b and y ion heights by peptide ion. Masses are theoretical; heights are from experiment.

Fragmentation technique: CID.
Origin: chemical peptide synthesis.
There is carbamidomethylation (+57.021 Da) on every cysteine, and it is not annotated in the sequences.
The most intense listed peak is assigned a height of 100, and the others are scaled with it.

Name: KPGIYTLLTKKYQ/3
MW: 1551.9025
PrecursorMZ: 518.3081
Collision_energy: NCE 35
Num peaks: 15
334.192 1 y5^2
387.231 1 b7^2
390.734 3 y6^2
447.276 1 y7^2
497.800 11 y8^2
579.332 2 y9^2
635.874 2 y10^2
660.372 3 b6
664.385 13 y11^2
667.377 6 y5
703.924 9 b12^2
712.911 100 y12^2
773.456 4 b7
780.461 3 y6
886.540 2 b8

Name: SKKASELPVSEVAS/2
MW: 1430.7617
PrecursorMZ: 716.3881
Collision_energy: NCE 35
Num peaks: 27
216.134 2 b2
344.229 2 b3
405.198 1 y4
415.266 7 b4
470.777 3 b9^2
492.230 3 y5
502.298 3 b5
514.293 4 b10^2
578.814 22 b11^2
591.298 1 y6
608.825 2 y12^2
628.348 86 b12^2
631.341 17 b6
663.867 100 b13^2
672.872 4 y13^2
688.351 55 y7
744.425 72 b7
801.435 15 y8
841.478 5 b8
930.478 1 y9
940.546 22 b9
1017.510 3 y10
1027.578 5 b10
1088.547 2 y11
1156.621 10 b11
1216.642 5 y12
1255.689 4 b12

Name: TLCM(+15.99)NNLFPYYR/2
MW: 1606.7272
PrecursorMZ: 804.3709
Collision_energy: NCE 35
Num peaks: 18
338.182 2 y2
501.246 2 y3
522.205 1 b4
598.298 100 y4
636.248 1 b5
697.305 27 y10^2
745.367 33 y5
750.291 3 b6
753.847 1 y11^2
858.451 5 y6
863.375 8 b7
972.494 3 y7
1010.443 22 b8
1086.537 4 y8
1233.572 4 y9
1270.559 2 b10
1393.603 2 y10
1433.623 4 b11

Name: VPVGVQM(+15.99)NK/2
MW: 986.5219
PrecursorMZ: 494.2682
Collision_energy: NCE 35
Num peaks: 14
197.128 8 b2
296.197 4 b3
353.218 3 b4
396.208 8 y7^2
408.191 2 y3
444.734 100 y8^2
452.287 4 b5
536.250 6 y4
580.345 2 b6
635.318 3 y5
692.340 30 y6
727.381 3 b7
791.408 19 y7
888.461 4 y8

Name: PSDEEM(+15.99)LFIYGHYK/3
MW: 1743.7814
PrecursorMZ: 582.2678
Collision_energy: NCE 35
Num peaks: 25
185.092 2 b2
300.119 3 b3
310.176 8 y2
334.164 7 y5^2
390.706 11 y6^2
429.162 5 b4
447.235 5 y3
464.240 16 y7^2
504.257 32 y4
520.782 11 y8^2
558.204 7 b5
594.299 2 y9^2
658.821 3 y10^2
667.320 86 y5
705.240 37 b6
718.314 16 b12^2
723.342 5 y11^2
780.404 100 y6
799.845 12 b13^2
818.324 53 b7
824.372 38 y13^2
927.472 23 y7
965.392 25 b8
1040.556 4 y8
1078.476 8 b9

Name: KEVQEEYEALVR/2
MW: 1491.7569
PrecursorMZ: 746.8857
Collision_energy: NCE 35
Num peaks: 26
258.145 13 b2
274.187 8 y2
357.213 18 b3
372.182 1 b6^2
387.271 13 y3
440.232 5 y7^2
458.309 48 y4
485.272 4 b4
568.783 4 y9^2
587.351 22 y5
610.296 2 b10^2
614.314 17 b5
618.317 3 y10^2
659.830 1 b11^2
682.838 4 y11^2
750.414 7 y6
879.457 70 y7
906.420 10 b7
1008.500 86 y8
1035.463 25 b8
1106.500 9 b9
1136.558 70 y9
1219.584 12 b10
1235.627 100 y10
1318.652 15 b11
1364.669 56 y11

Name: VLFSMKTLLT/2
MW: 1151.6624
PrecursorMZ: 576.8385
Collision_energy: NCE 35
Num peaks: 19
213.160 22 b2
233.150 12 y2
288.192 1 y5^2
346.234 2 y3
353.712 2 y6^2
360.228 9 b3
397.228 2 y7^2
447.281 13 y4
460.767 10 b8^2
470.762 20 y8^2
517.309 60 b9^2
527.304 16 y9^2
706.417 20 y6
793.449 35 y7
807.443 4 b7
920.527 41 b8
940.517 100 y8
1033.611 60 b9
1053.601 2 y9

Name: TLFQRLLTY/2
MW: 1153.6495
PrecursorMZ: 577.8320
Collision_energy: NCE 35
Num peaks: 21
182.081 8 y1
215.139 12 b2
283.129 47 y2
333.203 1 y5^2
362.207 4 b3
380.229 3 b6^2
396.213 6 y3
397.232 2 y6^2
436.771 6 b7^2
470.766 30 y7^2
487.295 40 b8^2
490.266 4 b4
509.297 5 y4
527.308 2 y8^2
646.367 9 b5
665.398 10 y5
759.451 21 b6
793.457 13 y6
872.535 100 b7
940.525 47 y7
973.583 24 b8

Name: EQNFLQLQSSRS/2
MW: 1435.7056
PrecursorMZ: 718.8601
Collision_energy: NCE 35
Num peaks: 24
258.108 6 b2
262.151 12 y2
349.183 16 y3
372.151 6 b3
403.212 3 y7^2
436.215 91 y4
459.754 6 y8^2
519.220 9 b4
533.288 3 y9^2
564.274 69 y5
590.309 12 y10^2
632.304 22 b5
654.339 22 y11^2
666.339 75 b11^2
677.358 100 y6
760.362 9 b6
805.416 88 y7
873.446 16 b7
918.500 56 y8
1001.505 25 b8
1065.569 12 y9
1088.537 3 b9
1175.569 6 b10
1179.612 22 y10

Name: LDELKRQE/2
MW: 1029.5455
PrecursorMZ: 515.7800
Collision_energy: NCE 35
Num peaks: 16
229.118 32 b2
276.119 3 y2
280.661 3 y4^2
337.203 20 y5^2
358.161 48 b3
401.725 100 y6^2
432.220 63 y3
442.253 28 b7^2
459.238 78 y7^2
471.245 15 b4
560.315 62 y4
599.340 3 b5
673.399 50 y5
755.441 12 b6
802.442 22 y6
917.469 5 y7

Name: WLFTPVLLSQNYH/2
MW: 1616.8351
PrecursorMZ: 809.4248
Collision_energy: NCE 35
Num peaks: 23
300.171 11 b2
433.183 3 y3
447.239 9 b3
535.785 9 y9^2
548.287 13 b4
561.242 3 y4
586.309 3 y10^2
648.274 34 y5
659.843 5 y11^2
716.385 2 y12^2
744.408 7 b6
761.358 16 y6
857.492 7 b7
874.442 15 y7
970.576 14 b8
973.510 4 y8
1057.608 3 b9
1070.563 100 y9
1171.611 26 y10
1185.667 2 b10
1299.710 1 b11
1318.679 29 y11
1462.773 3 b12